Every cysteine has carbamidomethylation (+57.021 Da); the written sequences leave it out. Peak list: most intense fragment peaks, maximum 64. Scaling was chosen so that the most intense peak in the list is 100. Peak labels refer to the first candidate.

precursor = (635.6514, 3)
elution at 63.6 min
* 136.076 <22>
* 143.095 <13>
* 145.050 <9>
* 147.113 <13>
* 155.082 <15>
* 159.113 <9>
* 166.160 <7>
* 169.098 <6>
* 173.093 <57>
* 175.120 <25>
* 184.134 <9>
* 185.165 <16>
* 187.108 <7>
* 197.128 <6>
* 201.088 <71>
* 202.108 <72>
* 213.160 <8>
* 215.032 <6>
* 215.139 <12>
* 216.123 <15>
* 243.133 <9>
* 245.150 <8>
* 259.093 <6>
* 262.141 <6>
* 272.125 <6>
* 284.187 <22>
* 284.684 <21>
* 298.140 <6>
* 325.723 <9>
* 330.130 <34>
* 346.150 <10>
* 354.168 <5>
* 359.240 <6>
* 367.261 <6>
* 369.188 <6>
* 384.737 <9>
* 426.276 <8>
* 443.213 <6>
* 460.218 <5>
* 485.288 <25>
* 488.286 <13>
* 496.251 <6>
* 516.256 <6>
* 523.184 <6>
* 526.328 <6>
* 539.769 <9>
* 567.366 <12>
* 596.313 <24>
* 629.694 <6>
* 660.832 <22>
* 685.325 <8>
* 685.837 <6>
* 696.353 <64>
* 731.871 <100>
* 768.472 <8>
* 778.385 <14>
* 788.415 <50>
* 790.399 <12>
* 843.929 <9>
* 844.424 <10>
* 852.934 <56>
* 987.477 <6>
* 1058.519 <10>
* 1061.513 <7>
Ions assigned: 173.093 -> a2 | 175.120 -> y1 | 201.088 -> b2 | 215.139 -> int EL-CO | 243.133 -> int EL | 259.093 -> int EE | 272.125 -> int AAE | 330.130 -> b3 | 359.240 -> y3 | 443.213 -> b4 | 488.286 -> y4 | 496.251 -> y8^2 | 539.769 -> y9^2 | 596.313 -> y10^2 | 660.832 -> y11^2 | 696.353 -> y12^2 | 731.871 -> y13^2 | 788.415 -> y14^2 | 843.929 -> y15-H2O^2 | 844.424 -> y15-NH3^2 | 852.934 -> y15^2 | 1061.513 -> y9-NH3
Peptide candidates:
* AEELAAELSMTRDELAR (99%)
Modified residues: none; Molecular formula: C78H133N23O30S; Intensity explained: 56%; Cleavages seen: 11 of 16; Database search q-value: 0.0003; From protein: Uncharacterized protein (Esi_0186_0017, D8LH17); Protein positions: 444-460; Organism: Ectocarpus siliculosus

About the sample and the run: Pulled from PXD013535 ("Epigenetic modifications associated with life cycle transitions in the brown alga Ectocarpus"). This sample is of Ectocarpus siliculosus origin. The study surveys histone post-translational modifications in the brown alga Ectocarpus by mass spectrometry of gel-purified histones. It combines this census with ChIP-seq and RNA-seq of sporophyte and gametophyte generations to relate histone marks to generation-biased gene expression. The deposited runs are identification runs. Conditions of this sample: strain: Ec32; material: histones from isolated nuclei; extract: acid-extracted histones, SDS-PAGE gel band, protease digest. The digestion used trypsin. Run on Q Exactive HF-X, fragmented with HCD.